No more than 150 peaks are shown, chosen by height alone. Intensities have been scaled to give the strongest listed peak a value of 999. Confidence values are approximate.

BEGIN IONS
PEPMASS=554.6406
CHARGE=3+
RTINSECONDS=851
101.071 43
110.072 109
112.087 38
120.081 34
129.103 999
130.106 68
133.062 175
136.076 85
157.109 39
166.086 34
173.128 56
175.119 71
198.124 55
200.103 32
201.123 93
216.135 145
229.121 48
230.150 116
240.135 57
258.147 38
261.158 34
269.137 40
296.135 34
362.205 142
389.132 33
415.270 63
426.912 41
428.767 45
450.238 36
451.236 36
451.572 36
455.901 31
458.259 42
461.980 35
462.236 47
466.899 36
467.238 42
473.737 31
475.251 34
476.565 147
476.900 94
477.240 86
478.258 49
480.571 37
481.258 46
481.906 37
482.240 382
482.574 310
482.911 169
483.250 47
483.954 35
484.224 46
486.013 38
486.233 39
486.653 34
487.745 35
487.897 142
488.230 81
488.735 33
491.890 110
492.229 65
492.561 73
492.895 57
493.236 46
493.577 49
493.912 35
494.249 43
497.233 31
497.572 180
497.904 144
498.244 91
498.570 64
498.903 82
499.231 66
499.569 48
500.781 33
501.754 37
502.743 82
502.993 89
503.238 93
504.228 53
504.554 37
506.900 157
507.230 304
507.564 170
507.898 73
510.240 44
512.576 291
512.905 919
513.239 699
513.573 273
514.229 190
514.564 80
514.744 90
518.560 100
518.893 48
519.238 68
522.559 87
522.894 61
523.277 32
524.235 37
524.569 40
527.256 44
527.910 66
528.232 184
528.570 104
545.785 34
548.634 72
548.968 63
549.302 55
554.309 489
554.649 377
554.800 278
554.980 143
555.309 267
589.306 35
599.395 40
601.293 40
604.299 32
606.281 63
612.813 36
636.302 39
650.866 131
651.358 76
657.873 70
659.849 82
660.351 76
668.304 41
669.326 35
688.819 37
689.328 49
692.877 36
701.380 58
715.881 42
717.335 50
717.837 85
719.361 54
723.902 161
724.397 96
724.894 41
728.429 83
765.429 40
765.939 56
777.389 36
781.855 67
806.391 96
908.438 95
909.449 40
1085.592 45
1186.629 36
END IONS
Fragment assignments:
133.062 → y1
261.158 → y2
362.205 → y3
477.240 → y4
606.281 → y5
719.361 → y6
806.391 → y7
659.849 → y12²⁺
723.902 → y13²⁺
216.135 → b2
415.270 → b4
599.395 → b6
728.429 → b7
428.767 → b8²⁺
650.866 → b12²⁺
701.380 → b13²⁺
765.429 → b14²⁺
198.124 → b2-H2O
692.877 → b13-NH3²⁺
548.634 → p-H2O³⁺
548.968 → p-H2O³⁺+i
549.302 → p-H2O³⁺+2i
660.351 → y12²⁺+i
Leading candidate: SKKAALEKSLEDTKN (99%)
PTMs: none | Molecular formula: C70H124N20O26 | Intensity explained: 13% | Protein: Keratin, type I cytoskeletal 9 (KRT9, P35527) | Position in protein: 389-403 | Species: Homo sapiens | Neutral mass: 1660.900 Da | Termini: one end was not made by the enzyme

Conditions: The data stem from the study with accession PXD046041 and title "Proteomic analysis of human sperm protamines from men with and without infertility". The sample under study is from Homo sapiens. Sample conditions: material: sperm; extract: acid-extracted protamines, gel bands of protamine 1 and 2. The digest was prepared with chymotrypsin. Spectra were acquired on Orbitrap Fusion Lumos.